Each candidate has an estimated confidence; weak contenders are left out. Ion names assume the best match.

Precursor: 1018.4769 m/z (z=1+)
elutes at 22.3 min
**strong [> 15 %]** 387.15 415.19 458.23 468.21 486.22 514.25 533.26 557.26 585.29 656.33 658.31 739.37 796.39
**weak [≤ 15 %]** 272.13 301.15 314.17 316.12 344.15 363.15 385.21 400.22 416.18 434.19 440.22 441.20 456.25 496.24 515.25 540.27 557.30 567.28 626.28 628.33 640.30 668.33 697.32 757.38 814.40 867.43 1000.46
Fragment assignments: y4+ (363.15), y5+ (434.19), y6+ (533.26), b3+ (272.13), b4+ (387.15), b5+ (486.22), b6+ (585.29), b7+ (656.33), b8+ (757.38), b9+ (814.40), y5-H2O+ (416.18), y6-H2O+ (515.25), b5-H2O+ (468.21), b6-H2O+ (567.28), b8-H2O+ (739.37), b9-H2O+ (796.39), b10-H2O+ (867.43), a5+ (458.23), a6+ (557.30), a7+ (628.33), parent-H2O+ (1000.46), internal ATGA (301.15), internal DVV (314.17), internal AED (316.12), internal EDV (344.15), internal DVVA (385.21), internal AEDV (415.19)
Assignment: AAEDVVATGAD
Probability: 99%
Elemental formula: C41H67N11O19; Theoretical neutral mass: 1017.4615 Da; Error: +8.0 ppm; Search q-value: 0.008

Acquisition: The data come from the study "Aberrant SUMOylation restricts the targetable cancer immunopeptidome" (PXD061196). Species of origin: Homo sapiens. Recorded for this sample: strain: Karpas-1106P; material: cells (cell line); health: primary mediastinal large B-cell lymphoma; extract: HLA class-I bound peptides (W6/32 immunopurification). The peptides were measured without protease digestion. The peptide ions were fragmented by HCD; the mass spectrometer was Q Exactive.